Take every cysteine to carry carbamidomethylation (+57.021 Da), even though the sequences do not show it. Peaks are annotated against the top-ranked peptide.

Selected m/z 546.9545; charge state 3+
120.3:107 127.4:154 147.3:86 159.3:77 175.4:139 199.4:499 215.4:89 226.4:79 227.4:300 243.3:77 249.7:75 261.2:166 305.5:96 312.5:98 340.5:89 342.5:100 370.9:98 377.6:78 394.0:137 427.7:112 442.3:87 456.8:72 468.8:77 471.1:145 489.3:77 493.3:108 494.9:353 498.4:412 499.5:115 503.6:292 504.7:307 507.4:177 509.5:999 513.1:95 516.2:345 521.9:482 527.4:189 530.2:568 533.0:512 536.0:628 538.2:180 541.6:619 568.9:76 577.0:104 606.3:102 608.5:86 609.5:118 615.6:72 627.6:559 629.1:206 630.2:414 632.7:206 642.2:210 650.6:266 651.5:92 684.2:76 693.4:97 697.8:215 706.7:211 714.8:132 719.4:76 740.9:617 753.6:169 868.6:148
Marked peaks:
627.6  y12²⁺
498.4  y4 or b5
642.2  y6 or b7
Proposed sequence: SSLPLGSLNKGSADHR [almost certain, 98%]
Modifications: none
Formula: C68H115N23O24
Monoisotopic mass: 1637.8485 Da
Mass error: -4.2 ppm
Intensity explained: 9%
Taxon: Mus musculus
Precursor neutral mass: 1637.842 Da
Residues whose order the peaks leave open: S1-P4, L5-R16

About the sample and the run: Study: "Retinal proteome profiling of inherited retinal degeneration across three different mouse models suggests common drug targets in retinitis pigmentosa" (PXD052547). The biological source of the sample is Mus musculus. Recorded for this sample: material: retina; genotype: RhoP23H/WT heterozygous; health: retinitis pigmentosa model (autosomal dominant). Peptides were generated by digestion with trypsin. The spectra come from Orbitrap Fusion Lumos, and fragmentation was by HCD. Low-resolution MS/MS; allow 0.5 m/z on fragment masses.